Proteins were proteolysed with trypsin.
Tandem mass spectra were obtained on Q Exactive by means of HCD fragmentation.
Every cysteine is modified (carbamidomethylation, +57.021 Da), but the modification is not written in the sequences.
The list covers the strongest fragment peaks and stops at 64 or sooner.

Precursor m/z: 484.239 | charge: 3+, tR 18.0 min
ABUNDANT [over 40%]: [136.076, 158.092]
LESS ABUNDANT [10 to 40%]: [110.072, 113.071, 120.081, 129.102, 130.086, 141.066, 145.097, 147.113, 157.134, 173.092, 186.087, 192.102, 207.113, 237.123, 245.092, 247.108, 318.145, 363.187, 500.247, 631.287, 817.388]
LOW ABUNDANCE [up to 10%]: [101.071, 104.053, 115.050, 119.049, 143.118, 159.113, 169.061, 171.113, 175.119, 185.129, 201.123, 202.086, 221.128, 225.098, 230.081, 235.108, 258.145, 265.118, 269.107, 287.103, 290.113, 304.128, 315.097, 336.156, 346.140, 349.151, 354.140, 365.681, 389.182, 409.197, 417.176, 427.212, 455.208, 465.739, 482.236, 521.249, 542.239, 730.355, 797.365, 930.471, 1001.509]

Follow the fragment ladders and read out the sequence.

The neutral mass of the precursor (m/z 484.239, 3+) is 1449.695 Da.

y series, C-terminal residue first, counted from water plus a proton (19.018):
y1 147.113: +128.095 = K
y3 363.187: +216.074 = a gap that may be D + T, or E + S (this step gives no order)
y4 500.247: +137.060 = H
y5 631.287: +131.040 = M
y6 730.355: +99.068 = V
y7 817.388: +87.033 = S
y8 930.471: +113.083 = L/I
y9 1001.509: +71.038 = A
From the final y ion to the whole peptide (MH+): 449.19 = an open gap

b ions: N-terminus first, starting mass one proton (1.007):
b2 186.087: +185.080 = a gap that may be A + N, or G + Q (this step gives no order)
b3 349.151: +163.064 = Y

Across the two ladders, b 349.151 to the complement of y 1001.509: 101.05 = T

From these steps alone: [185.080 Da]YTALSVMH[216.074 Da]K. L is written for L/I.

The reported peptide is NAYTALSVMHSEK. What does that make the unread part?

185.080 = NA (calculated 185.080)
216.074 = SE (calculated 216.075)
Calculated mass 1449.692 Da; observed 1449.695 Da.

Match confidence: very strong, 99%
Assignments: 104.053 immonium M; 110.072 immonium H; 129.102 y1-H2O; 130.086 y1-NH3; 136.076 immonium Y; 147.113 y1; 157.134 internal-AL-CO; 158.092 a2; 169.061 b2-NH3; 173.092 y3-H2O(2+); 185.129 internal-AL; 186.087 b2; 201.123 internal-LS; 207.113 internal-AY-CO; 225.098 internal-HS; 235.108 internal-AY; 237.123 internal-YT-CO; 247.108 internal-YT-H2O; 258.145 y2-H2O; 265.118 internal-YT; 269.107 internal-MH; 318.145 internal-AYT-H2O; 336.156 internal-AYT; 349.151 b3; 354.140 internal-HSE; 363.187 y3; 365.681 y6(2+); 409.197 y7(2+); 455.208 internal-SVMH; 465.739 y8(2+); 482.236 y4-H2O; 500.247 y4; 631.287 y5; 730.355 y6; 817.388 y7; 930.471 y8; 1001.509 y9